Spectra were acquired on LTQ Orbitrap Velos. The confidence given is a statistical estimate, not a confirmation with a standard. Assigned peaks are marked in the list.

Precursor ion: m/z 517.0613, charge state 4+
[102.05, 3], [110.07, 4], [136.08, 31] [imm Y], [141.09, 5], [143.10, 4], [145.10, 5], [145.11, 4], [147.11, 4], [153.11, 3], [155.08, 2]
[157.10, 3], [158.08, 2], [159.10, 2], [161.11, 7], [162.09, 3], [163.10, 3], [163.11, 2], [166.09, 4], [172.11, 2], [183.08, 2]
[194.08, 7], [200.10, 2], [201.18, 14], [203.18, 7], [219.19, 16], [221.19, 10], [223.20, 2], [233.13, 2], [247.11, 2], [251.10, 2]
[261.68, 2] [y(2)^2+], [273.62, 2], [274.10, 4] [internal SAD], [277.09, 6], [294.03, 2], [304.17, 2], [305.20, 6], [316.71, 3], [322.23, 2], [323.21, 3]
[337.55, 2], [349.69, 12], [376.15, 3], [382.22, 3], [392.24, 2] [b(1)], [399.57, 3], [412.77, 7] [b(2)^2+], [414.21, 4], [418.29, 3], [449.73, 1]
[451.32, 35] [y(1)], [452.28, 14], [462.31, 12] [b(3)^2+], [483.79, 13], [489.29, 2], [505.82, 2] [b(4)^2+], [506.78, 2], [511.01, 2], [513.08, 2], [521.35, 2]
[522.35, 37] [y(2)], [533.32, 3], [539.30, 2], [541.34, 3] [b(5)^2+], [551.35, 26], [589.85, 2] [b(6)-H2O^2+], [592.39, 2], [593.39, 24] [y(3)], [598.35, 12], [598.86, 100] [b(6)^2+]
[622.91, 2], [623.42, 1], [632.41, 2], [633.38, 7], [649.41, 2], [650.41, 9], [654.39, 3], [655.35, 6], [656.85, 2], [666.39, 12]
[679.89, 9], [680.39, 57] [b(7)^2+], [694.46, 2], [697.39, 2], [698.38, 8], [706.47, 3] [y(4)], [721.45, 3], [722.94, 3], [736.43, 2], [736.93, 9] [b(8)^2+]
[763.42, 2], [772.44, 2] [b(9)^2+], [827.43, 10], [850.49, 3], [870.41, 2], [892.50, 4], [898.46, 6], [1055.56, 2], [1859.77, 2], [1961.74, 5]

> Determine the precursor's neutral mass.
It is 2064.216 Da, since (m/z − 1.00728) × 4 gives that value.

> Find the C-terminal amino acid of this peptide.
Lysine, written K.

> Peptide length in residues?
Length: 11 residues.

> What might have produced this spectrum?
(+304.21)-SK(+304.21)VSADYIAAK(+304.21) (0.99)

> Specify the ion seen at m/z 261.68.
It is y(2)^2+ at m/z 261.68: the last 2 residues (AK), charge 2+.

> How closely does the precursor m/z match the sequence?
Computed m/z 517.0660, giving -9.0 ppm error.

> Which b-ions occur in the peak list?
b1, b2, b3, b4, b5, b6, b7, b8 and b9.